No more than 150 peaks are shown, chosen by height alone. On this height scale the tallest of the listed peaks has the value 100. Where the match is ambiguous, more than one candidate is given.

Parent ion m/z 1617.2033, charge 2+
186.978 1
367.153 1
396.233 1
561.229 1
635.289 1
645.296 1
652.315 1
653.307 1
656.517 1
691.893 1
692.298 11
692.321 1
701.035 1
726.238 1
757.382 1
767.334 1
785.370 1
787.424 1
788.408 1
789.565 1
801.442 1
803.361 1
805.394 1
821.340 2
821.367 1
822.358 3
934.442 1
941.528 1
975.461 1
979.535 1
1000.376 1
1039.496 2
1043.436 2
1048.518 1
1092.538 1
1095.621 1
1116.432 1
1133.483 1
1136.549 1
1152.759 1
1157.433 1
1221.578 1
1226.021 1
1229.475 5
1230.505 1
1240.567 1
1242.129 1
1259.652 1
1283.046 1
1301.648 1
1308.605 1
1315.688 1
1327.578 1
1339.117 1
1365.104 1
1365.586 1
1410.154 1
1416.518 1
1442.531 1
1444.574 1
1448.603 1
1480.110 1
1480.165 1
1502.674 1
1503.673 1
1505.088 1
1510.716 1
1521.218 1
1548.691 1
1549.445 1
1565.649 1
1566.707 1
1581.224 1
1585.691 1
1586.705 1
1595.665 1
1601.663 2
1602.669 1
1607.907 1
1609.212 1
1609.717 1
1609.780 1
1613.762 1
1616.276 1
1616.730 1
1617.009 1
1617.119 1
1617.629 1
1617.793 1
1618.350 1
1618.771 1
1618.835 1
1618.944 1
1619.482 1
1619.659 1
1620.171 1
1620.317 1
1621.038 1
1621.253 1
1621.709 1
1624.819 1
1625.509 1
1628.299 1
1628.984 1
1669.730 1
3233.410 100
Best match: TQQFFDEM[+15.9949]ADPDLLEESSSLLEPSEM[+15.9949]GR (0.60); or anything else (0.40)
Neutral mass: 3232.392 Da
Peak labels: 3233.41: precursor; 692.30: y6; 1229.48: b10; 821.34: y7; 1308.61: y12; 652.32: b5; 1365.10: y24++; 934.44: y8; 635.29: b5-NH3; 1283.05: y23-NH3++; 1502.67: y26++; 767.33: b6; 1548.69: y14-H2O; 1221.58: y11; 1566.71: y14

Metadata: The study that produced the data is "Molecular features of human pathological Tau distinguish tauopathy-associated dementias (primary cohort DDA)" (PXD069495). The sample was taken from Homo sapiens. The sample: material: cerebral cortex; clinical group: chronic traumatic encephalopathy; extract: sarkosyl-insoluble fraction. Protein cleavage by trypsin. The instrument in this experiment was timsTOF Pro.